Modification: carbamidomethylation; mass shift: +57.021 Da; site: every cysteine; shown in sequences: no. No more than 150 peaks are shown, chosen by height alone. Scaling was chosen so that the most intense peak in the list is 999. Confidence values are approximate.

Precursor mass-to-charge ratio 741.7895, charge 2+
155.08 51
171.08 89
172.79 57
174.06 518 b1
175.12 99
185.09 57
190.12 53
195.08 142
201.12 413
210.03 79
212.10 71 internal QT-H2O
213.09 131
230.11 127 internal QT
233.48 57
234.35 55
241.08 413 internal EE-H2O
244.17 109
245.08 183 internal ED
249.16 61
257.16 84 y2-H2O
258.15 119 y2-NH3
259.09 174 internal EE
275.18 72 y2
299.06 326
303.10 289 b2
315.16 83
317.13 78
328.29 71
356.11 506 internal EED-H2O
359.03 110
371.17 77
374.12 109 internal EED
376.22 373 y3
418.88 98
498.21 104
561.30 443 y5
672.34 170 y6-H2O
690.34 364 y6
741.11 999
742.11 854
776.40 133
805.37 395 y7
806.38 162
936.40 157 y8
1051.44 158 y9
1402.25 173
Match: (+42.01)-MEEDMDEGQTQK
Est. probability: 0.99
Modifications: acetylation on the N-terminus
Intensity explained: 50%
Bonds covered: 9 of 11
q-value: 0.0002

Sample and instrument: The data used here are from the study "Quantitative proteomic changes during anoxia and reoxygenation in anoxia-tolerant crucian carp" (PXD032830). The study asks how the proteome of the anoxia-tolerant crucian carp responds to anoxia and reoxygenation. Brain, heart and liver from fish kept in normoxia, five days of anoxia, or five days of anoxia plus one day of reoxygenation (six fish per group) were analysed by label-free proteomics. enzyme=trypsin. Measured on Q Exactive.